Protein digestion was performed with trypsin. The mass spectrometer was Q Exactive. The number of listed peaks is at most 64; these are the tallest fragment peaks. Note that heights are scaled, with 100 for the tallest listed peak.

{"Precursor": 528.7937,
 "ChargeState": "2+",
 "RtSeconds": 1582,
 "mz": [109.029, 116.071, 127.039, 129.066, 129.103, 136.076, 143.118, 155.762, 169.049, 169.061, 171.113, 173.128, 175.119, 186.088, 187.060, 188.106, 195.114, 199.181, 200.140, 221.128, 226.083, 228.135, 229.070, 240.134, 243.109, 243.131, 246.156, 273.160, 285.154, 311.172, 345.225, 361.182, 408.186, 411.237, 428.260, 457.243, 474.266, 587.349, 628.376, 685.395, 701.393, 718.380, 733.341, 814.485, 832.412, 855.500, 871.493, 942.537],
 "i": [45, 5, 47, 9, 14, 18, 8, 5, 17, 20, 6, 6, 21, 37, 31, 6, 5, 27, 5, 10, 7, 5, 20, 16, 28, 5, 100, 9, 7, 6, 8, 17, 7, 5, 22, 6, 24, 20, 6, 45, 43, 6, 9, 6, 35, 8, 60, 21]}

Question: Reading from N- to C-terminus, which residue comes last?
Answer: Arginine, R.

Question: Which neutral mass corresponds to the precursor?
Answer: 1055.573 Da, i.e. (m/z − 1.00728) × 2.

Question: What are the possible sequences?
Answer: GQGLNIIDAR
Conf.: secure

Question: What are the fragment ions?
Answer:
246.156	y2
871.493	y8
701.393	y6
186.088	b2
243.109	b3
474.266	y4
175.119	y1
587.349	y5
169.061	b2-NH3
361.182	y3
143.118	int(GL-CO)
285.154	int(GLN)
226.083	b3-NH3
171.113	int(GL)
457.243	y4-NH3
200.140	int(LN-CO)
228.135	int(LN)

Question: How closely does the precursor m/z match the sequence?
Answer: The computed m/z is 528.7935; the error is therefore +0.5 ppm.

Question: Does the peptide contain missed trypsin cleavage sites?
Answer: None present.

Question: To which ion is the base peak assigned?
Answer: That's y2 at m/z 246.156, in other words the last 2 residues (AR), charge 1+.

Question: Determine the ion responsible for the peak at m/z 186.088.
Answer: Peak m/z 186.088 -> b2: the first 2 residues (GQ), charge 1+.